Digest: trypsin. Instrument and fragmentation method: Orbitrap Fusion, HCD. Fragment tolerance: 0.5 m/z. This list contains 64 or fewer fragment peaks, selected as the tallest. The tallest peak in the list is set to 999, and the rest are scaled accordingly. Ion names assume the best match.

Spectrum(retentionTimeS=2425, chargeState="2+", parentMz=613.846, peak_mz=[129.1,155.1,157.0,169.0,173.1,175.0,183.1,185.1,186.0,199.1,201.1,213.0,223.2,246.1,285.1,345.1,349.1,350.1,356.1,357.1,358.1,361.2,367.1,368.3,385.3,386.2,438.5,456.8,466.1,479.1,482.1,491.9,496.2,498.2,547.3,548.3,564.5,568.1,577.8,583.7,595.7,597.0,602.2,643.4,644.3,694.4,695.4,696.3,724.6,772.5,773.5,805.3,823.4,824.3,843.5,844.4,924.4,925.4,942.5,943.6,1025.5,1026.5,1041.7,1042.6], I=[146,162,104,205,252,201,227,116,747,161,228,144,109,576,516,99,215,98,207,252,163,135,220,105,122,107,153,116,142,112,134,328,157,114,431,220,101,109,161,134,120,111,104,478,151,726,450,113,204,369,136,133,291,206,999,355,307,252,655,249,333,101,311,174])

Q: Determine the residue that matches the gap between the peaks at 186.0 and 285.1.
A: The separation is 99.1, consistent with valine (V) at residue mass 99.1.

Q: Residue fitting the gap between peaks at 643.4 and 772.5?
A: The two peaks differ by 129.1; this matches glutamate (E), residue mass 129.0.

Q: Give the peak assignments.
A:
y8 843.5
b2 186.0
y9 942.5
y2 246.1
b3 285.1
y6 643.4
y7 772.5
y8 13C 844.4
y10 1041.7
y9 13C 943.6
b4-NH3 367.1
b2-NH3 169.0
y1 175.0
y10 13C 1042.6
y6 13C 644.3
y7 13C 773.5
y3 345.1

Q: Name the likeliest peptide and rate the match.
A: {"GQVVAEGQIVAR": 0.99}

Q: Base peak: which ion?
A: The ion y8 accounts for m/z 843.5: the last 8 residues (AEGQIVAR), charge 1+.

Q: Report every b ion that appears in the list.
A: b2 and b3.